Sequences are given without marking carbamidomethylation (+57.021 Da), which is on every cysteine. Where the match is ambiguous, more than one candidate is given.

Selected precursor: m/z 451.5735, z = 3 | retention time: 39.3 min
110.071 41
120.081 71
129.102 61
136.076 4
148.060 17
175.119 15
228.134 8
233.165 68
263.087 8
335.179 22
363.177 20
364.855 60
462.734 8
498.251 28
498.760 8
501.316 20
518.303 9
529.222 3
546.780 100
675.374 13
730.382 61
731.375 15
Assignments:
546.780	y10++
120.081	imm. F
233.165	a2
730.382	y6
364.855	y10+++
110.071	imm. H
498.251	y9++
363.177	int(PAGH)
175.119	y1
518.303	y4
462.734	y8++
Candidate: LFPAGHPDKSQR, probability 99%
Mods: none
Formula: C60H93N19O17
Mass error: -0.7 ppm
From protein: ATP-dependent RNA helicase RhlE (rhlE, Q88D48)
Protein positions: 63-74
Neutral mass: 1351.699 Da
Order not fixed by the main ion series: L1-F2, G5-H6, P7-D8, K9-Q11

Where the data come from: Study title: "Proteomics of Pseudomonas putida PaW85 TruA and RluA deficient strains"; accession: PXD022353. Derived from Pseudomonas putida KT2440. Conditions of this sample: strain: PaW85 (KT2440 isogenic); material: whole cells; genotype: rluA deletion; medium: M9 glucose + casamino acids; time: mid-log phase. The digestion used trypsin. The experiment used LTQ Orbitrap XL as its mass spectrometer.